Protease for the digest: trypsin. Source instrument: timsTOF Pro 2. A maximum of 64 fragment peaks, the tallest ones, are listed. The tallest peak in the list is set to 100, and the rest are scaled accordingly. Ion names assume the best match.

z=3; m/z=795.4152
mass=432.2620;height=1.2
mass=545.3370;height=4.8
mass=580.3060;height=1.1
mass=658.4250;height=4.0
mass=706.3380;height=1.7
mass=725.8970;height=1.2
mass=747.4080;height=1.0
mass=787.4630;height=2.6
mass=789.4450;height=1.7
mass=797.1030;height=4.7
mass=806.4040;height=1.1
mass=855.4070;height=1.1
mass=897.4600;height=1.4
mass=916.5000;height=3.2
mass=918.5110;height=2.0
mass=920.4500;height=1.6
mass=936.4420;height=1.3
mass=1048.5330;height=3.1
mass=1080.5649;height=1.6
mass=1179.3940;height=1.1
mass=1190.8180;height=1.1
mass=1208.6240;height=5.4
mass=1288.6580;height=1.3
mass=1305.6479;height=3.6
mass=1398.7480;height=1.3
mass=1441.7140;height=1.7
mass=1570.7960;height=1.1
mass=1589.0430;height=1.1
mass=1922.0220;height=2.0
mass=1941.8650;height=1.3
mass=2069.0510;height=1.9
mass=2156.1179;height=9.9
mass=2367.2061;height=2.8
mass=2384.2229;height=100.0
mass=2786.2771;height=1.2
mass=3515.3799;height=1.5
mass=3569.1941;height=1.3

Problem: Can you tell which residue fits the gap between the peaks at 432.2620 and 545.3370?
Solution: The separation is 113.0750, consistent with leucine or isoleucine (L/I) at residue mass 113.0841.

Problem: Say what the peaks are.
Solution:
* 432.2620 = y4
* 545.3370 = y5
* 658.4250 = y6
* 787.4630 = y7
* 916.5000 = y8
* 1208.6240 = y10
* 789.4450 = y13++
* 897.4600 = y15++
* 1922.0220 = y16
* 2069.0510 = y17
* 2156.1179 = y18
* 706.3380 = b6
* 1048.5330 = b9
* 1305.6479 = b11
* 920.4500 = b15++
* 580.3060 = b10-NH3++
* 1288.6580 = b11-NH3
* 855.4070 = b14-NH3++
* 2384.2229 = precursor

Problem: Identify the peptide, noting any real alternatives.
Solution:
#1 DLSFKDTQLKEYEELLASVR (firm, 99%)